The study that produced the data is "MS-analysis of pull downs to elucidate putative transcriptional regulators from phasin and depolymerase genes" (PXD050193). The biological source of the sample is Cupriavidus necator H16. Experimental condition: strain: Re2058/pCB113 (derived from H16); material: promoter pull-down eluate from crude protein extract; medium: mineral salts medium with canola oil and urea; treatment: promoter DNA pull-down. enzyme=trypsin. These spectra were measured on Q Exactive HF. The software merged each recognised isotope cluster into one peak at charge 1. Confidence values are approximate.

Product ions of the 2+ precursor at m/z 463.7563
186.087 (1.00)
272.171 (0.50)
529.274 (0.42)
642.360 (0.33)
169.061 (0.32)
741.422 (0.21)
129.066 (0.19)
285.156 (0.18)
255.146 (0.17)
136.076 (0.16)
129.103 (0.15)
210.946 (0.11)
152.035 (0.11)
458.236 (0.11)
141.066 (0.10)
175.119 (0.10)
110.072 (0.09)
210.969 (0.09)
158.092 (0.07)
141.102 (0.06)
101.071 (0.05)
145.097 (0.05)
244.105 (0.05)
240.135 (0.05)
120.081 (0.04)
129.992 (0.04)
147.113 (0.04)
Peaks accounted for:
175.119  y1
272.171  y2
458.236  y4
529.274  y5
642.360  y6
741.422  y7
186.087  b2
285.156  b3
255.146  y2-NH3
169.061  b2-NH3
158.092  a2
129.066  int AG
101.071  imm Q
Candidate: GQVLAGEPR (near certain)
Modifications: none
Elemental formula: C39H67N13O13
Calculated mass: 925.4981 Da
Share of listed intensity explained: 76%
From protein: Polyribonucleotide nucleotidyltransferase (pnp, Q0KCT4)
Protein positions: 309-317
Organism: Cupriavidus necator
Neutral mass: 925.498 Da
Stretches of unproven order: G1-Q2, G6-E7